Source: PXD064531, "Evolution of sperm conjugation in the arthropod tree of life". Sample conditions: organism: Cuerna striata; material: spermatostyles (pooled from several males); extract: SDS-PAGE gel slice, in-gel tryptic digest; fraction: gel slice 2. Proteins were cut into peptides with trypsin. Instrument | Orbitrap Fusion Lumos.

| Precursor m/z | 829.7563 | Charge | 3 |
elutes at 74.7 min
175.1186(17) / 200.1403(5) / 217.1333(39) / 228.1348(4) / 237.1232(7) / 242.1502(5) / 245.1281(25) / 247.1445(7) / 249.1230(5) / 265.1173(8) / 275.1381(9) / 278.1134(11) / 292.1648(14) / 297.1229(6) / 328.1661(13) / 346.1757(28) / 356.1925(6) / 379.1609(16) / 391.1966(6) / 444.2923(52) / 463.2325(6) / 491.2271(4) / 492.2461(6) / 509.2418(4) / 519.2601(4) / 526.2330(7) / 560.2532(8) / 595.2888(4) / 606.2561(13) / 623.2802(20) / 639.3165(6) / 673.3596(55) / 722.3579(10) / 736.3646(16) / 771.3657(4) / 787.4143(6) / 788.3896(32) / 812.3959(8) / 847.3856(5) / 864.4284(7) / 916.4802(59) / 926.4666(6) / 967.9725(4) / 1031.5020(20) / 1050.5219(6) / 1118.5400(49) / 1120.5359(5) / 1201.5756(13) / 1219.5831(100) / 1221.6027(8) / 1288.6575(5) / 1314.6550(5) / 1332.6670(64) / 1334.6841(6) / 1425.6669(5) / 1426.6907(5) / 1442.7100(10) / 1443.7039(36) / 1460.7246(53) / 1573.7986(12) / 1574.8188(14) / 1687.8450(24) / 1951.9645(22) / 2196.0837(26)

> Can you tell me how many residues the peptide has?
Length: 21 residues.

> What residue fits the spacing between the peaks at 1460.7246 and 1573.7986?
The separation is 113.0740, consistent with leucine or isoleucine (L/I) at residue mass 113.0841.

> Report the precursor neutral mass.
Using (m/z − 1.00728) × 3, the mass is 2486.247 Da.

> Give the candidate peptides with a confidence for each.
YKPFTYNIQLTSDKDNDAVVR [very high, 99%]

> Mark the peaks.
1219.5831 is y11; 1332.6670 is y12; 916.4802 is y8; 673.3596 is y6; 1460.7246 is y13; 444.2923 is y4; 1118.5400 is y10; 217.1333 is internal-PF-28; 1443.7039 is y13-17; 788.3896 is y7; 346.1757 is internal-PFT; 2196.0837 is y19; 245.1281 is internal-PF; 1687.8450 is y15; 1951.9645 is y17; 1031.5020 is y9; 623.2802 is internal-PFTYN; 175.1186 is y1; 736.3646 is internal-PFTYNI; 379.1609 is internal-TYN; 292.1648 is b2; 1201.5756 is y11-18; 328.1661 is internal-PFT-18; 1573.7986 is y14; 278.1134 is internal-YN; 722.3579 is y13-17(2+); 1442.7100 is y13-18; 275.1381 is b2-17; 265.1173 is internal-TY; 237.1232 is internal-TY-28; 492.2461 is internal-TYNI; 391.1966 is internal-YNI; 787.4143 is y14(2+); 356.1925 is internal-NIQ; 249.1230 is internal-FT; 1314.6550 is y12-18; 242.1502 is internal-IQ; 200.1403 is internal-NI-28; 771.3657 is y7-17; 519.2601 is b4-17; 228.1348 is internal-NI; 967.9725 is y17-17(2+)

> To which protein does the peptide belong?
Hemocyanin C-terminal domain-containing protein (g.40490, A0A1B6F4M6, Cuerna arida), residues 38 to 58 (not unique: other genes encoding it, 1).

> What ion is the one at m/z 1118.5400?
The annotation at m/z 1118.5400 is y10, which stands for the last 10 residues (SDKDNDAVVR), charge 1+.

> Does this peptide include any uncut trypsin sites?
Total missed: 1 (after K14).

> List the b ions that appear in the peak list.
b2.